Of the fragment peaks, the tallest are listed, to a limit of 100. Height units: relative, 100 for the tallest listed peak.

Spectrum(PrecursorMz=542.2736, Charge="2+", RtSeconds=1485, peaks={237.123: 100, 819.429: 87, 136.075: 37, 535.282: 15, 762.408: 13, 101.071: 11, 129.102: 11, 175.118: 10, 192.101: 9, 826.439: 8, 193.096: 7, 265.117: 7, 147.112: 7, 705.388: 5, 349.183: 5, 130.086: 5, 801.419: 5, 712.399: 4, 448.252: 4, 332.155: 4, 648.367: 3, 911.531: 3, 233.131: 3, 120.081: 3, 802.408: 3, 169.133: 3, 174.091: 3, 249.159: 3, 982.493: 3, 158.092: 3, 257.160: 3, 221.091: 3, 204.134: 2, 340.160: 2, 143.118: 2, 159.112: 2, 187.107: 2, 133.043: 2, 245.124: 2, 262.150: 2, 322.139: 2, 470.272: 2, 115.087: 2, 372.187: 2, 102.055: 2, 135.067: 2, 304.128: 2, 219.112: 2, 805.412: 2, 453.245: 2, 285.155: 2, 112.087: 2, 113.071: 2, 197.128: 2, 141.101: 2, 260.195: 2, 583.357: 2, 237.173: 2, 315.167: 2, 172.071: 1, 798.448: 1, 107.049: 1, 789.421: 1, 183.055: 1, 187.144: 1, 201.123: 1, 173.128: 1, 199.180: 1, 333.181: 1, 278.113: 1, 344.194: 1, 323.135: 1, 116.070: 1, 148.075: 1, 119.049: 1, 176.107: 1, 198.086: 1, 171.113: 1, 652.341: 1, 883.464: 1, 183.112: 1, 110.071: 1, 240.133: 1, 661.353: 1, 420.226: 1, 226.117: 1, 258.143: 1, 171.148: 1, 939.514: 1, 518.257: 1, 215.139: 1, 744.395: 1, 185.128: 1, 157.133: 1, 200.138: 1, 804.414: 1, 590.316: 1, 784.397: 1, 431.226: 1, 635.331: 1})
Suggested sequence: TYGGGLSVSSR
Confidence in the match: almost certain
Molecular formula: C45H74N14O17 | Error: -2.8 ppm | Matched intensity: 71% | From protein: Keratin, type I cytoskeletal 16 (KRT16, P08779) | Location: 45-55 | Species: Homo sapiens | Order taken from the database: none
Marked peaks: 175.118 (y1), 262.150 (y2), 349.183 (y3), 448.252 (y4), 535.282 (y5), 648.367 (y6), 705.388 (y7), 762.408 (y8), 819.429 (y9), 982.493 (y10), 265.117 (b2), 322.139 (b3), 158.092 (y1-NH3), 245.124 (y2-NH3), 332.155 (y3-NH3), 431.226 (y4-NH3), 518.257 (y5-NH3), 344.194 (y7-H2O 2+), 744.395 (y8-H2O), 801.419 (y9-H2O), 802.408 (y9-NH3), 304.128 (b3-H2O), 237.123 (a2), 143.118 (int GL-CO), 159.112 (int SV-CO), 171.113 (int GL), 172.071 (int GGG), 173.128 (int LS-CO), 183.112 (int LS-H2O), 187.107 (int SV), 193.096 (int YG-CO), 201.123 (int LS), 221.091 (int YG), 240.133 (int GLS-H2O), 258.143 (int GLS), 278.113 (int YGG), 285.155 (int GGGL), 315.167 (int GGLS), 112.087 (Imm-R-NH3), 136.075 (Imm-Y)

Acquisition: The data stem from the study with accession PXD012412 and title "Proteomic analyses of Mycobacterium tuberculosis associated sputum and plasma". Species listed for the study: Mycobacterium tuberculosis and Homo sapiens. Proteins digested by filter-aided sample preparation (FASP) with trypsin; shotgun LC-MS/MS on an Ultimate 3000 nano-LC coupled to a Q Exactive mass spectrometer, data-dependent acquisition. Proteins were proteolysed with trypsin. The peptide ions were fragmented by HCD; the mass spectrometer was Q Exactive.